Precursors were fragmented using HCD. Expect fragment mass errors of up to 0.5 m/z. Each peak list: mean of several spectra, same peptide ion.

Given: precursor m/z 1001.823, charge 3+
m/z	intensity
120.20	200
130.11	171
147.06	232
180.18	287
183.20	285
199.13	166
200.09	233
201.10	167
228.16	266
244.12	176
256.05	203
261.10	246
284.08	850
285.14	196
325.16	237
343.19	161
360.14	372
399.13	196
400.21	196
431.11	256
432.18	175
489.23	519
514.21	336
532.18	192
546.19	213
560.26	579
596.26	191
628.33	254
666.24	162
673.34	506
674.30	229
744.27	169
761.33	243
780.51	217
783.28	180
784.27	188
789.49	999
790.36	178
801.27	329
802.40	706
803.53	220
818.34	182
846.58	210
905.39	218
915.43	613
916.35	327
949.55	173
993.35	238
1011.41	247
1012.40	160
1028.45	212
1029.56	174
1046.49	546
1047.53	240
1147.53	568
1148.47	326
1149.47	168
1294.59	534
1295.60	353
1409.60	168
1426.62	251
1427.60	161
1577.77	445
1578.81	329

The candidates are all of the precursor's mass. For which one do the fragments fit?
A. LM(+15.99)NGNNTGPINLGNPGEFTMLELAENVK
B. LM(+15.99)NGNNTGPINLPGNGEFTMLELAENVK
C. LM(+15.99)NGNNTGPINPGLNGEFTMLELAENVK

Option: A; peptide: LM(+15.99)NGNNTGPINLGNPGEFTMLELAENVK. The number of matched b and y ions is 21 for A, 18 for B and 18 for C.

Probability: 99%
Explained peaks:
| m/z | ion |
|---|---|
| 130.11 | y1-NH3 |
| 147.06 | y1 |
| 228.16 | y2-H2O |
| 261.10 | b2 |
| 343.19 | y3-NH3 |
| 360.14 | y3 |
| 489.23 | y4 |
| 546.19 | b5 |
| 560.26 | y5 |
| 628.33 | b12 2+ |
| 673.34 | y6 |
| 674.30 | y6 isotope |
| 744.27 | b7-NH3 |
| 761.33 | b7 |
| 780.51 | y14-H2O 2+ |
| 789.49 | y14 2+ |
| 801.27 | b8-NH3 |
| 802.40 | y7 |
| 803.53 | y7 isotope |
| 818.34 | b8 |
| 846.58 | y15 2+ or b17-H2O 2+ |
| 915.43 | y8 |
| 916.35 | y8 isotope |
| 1011.41 | b10-NH3 |
| 1012.40 | b10-NH3 isotope |
| 1028.45 | b10 |
| 1029.56 | b10 isotope |
| 1046.49 | y9 |
| 1047.53 | y9 isotope |
| 1147.53 | y10 |
| 1148.47 | y10 isotope |
| 1294.59 | y11 |
| 1295.60 | y11 isotope |
| 1409.60 | b14-NH3 |
| 1426.62 | b14 |
| 1427.60 | b14 isotope |
| 1577.77 | y14 |
| 1578.81 | y14 isotope |